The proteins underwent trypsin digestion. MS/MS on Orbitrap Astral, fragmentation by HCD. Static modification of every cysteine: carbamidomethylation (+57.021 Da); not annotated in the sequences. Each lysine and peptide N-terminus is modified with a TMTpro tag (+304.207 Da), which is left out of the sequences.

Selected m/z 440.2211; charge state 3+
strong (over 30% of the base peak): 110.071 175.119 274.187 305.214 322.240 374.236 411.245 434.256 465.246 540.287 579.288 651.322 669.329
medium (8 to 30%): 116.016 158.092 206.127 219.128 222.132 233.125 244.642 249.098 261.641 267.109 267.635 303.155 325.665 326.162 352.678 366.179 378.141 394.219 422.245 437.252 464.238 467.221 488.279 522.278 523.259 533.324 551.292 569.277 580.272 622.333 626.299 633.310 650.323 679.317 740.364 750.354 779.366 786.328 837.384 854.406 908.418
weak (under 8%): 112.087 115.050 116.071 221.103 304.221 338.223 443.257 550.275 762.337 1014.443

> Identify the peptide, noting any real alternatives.
CNAEEHVR, 99%

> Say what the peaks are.
110.07 imm H, 112.09 imm R-NH3, 158.09 y1-NH3, 175.12 y1, 206.13 y3 2+, 249.10 internal EH-H2O, 261.64 y4-H2O 2+, 267.11 internal EH, 274.19 y2, 305.21 whole tag, 326.16 y5-H2O 2+, 366.18 internal EHV, 394.22 y3-NH3, 411.25 y3, 437.25 a1, 465.25 b1, 522.28 y4-H2O, 523.26 y4-NH3, 540.29 y4, 551.29 a2, 579.29 b2, 622.33 a3, 650.32 b3, 651.32 y5-H2O, 669.33 y5, 740.36 y6, 762.34 b4-NH3, 779.37 b4, 837.38 y7-NH3, 854.41 y7, 908.42 b5